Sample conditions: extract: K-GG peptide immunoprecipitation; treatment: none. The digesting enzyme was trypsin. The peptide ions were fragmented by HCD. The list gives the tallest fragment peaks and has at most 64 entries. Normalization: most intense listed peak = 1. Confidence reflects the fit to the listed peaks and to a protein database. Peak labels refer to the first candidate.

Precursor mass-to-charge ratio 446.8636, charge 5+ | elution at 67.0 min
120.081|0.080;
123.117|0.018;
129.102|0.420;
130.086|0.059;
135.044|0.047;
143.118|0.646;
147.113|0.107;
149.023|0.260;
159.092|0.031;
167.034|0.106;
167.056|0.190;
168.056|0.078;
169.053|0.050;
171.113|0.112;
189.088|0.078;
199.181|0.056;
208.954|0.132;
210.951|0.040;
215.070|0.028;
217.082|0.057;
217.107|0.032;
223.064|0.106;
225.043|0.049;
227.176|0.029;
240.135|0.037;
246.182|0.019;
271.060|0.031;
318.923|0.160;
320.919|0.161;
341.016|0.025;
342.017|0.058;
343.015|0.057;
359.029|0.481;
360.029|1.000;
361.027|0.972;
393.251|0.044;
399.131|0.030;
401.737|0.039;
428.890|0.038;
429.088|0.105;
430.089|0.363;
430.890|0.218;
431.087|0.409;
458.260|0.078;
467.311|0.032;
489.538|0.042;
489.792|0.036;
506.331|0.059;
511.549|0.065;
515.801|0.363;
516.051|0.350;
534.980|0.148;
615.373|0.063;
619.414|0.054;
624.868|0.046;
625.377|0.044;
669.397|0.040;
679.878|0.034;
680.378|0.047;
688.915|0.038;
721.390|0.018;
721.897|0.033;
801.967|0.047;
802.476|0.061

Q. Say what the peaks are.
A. 147.113 [y1 +K], 246.182 [y2 +V], 393.251 [y3 +F], 506.331 [y4 +L], 619.414 [y5 +L], 467.311 [y8^2 +SVK], 624.868 [y10^2 +WE], 688.915 [y11^2 +K], 801.967 [y13^2 +PE], 534.980 [y13^3], 615.373 [y15^3 +KL], 171.113 [b2 +GL], 129.102 [y1-H2O], 130.086 [y1-NH3], 240.135 [b3-H2O], 143.118 [a2], 120.081 [imm. F], 159.092 [imm. W], 802.476 [y13^2 M+1]

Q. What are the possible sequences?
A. GLSEKLPEKWESVKLLFVK
P(correct): 99%
Close rivals: nothing close

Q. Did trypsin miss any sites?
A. The number of missed sites is 3: after K5, K9 and K14.

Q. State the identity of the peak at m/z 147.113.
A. That's y1 at m/z 147.113, in other words the last residue (K), charge 1+.

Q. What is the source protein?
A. Ribosomal L1 domain-containing protein 1 (RSL1D1, O76021), residues 236 to 254.